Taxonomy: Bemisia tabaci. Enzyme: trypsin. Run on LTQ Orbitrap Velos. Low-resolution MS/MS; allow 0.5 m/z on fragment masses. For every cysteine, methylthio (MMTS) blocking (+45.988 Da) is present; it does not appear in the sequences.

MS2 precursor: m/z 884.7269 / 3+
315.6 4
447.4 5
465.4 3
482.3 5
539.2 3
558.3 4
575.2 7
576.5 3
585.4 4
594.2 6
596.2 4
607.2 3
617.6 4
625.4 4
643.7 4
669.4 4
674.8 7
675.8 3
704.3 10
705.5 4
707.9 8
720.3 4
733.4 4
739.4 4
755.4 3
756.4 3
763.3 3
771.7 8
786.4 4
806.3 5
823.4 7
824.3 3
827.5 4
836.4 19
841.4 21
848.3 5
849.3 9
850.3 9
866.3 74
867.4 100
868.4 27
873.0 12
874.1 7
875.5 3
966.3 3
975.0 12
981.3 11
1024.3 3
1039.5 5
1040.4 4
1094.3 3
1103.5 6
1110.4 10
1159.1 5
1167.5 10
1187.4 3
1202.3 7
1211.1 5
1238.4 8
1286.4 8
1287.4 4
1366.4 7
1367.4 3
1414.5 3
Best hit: SENQHVQSNYVQQENYEQQSGR
Posterior probability: 99%
PTMs: none; Formula: C108H162N36O43; Calculated monoisotopic mass: 2651.1596 Da; Matched intensity: 57%; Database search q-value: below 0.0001; Neutral mass: 2651.159 Da
Annotation: 575.2: y_5 | 704.3: y_6 +E | 867.4: y_7 +Y | 981.3: y_8 +N | 1110.4: y_9 +E | 1238.4: y_10 +Q | 1366.4: y_11 +Q | 733.4: y_12^2+ +V | 596.2: b_5 | 823.4: b_7 +VQ | 1024.3: b_9 +SN | 1187.4: b_10 +Y | 594.2: b_10^2+ | 1286.4: b_11 +V | 643.7: b_11^2+ | 1414.5: b_12 +Q | 707.9: b_12^2+ | 771.7: b_13^2+ +Q | 836.4: b_14^2+ +E | 975.0: b_16^2+ +NY | 1039.5: b_17^2+ +E | 1103.5: b_18^2+ +Q | 1167.5: b_19^2+ +Q | 1211.1: b_20^2+ +S | 849.3: y_7-H2O | 824.3: b_7 iso1 | 868.4: y_7 iso1 | 1287.4: b_11 iso1 | 1367.4: y_11 iso1